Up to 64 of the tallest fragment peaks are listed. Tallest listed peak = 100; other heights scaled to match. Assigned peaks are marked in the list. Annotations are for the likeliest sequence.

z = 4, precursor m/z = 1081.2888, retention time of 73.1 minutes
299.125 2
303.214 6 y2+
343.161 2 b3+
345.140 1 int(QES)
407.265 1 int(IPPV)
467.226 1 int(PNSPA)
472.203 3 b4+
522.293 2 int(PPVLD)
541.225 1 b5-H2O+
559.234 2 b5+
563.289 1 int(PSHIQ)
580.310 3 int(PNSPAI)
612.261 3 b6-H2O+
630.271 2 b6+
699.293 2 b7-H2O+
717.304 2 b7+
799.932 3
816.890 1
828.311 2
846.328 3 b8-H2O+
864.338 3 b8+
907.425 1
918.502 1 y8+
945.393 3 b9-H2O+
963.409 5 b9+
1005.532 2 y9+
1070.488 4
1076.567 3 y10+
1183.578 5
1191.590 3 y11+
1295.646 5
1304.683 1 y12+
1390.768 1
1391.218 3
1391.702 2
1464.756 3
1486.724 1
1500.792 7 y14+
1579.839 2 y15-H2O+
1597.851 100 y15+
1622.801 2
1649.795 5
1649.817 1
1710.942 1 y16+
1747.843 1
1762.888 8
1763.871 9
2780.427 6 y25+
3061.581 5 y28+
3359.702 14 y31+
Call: DVQESASM(+15.99)VPNSPAIPSHIQTENYIPPVLDASSQAITDKR, probability 0.90
Modified residues: oxidation on M8 | Mass error: +2.0 ppm | Share of listed intensity explained: 76% | Backbone bonds with an ion: 18 of 39 | Protein's organism: Sordaria macrospora | Residues whose order the peaks leave open: D1-Q3, P10-S12, P13-I15, P16-Y24, P27-V28, S33-D38, K39-R40

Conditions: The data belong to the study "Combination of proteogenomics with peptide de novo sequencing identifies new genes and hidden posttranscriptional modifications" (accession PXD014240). The sample derives from Sordaria macrospora. The sample: strain: R19027 (wild type); genotype: wild type; genome: PRJNA391581; material: mycelium; time: 7 days; medium: BMM liquid medium; method: trypsin digestion, pH 8. For digestion, trypsin was used.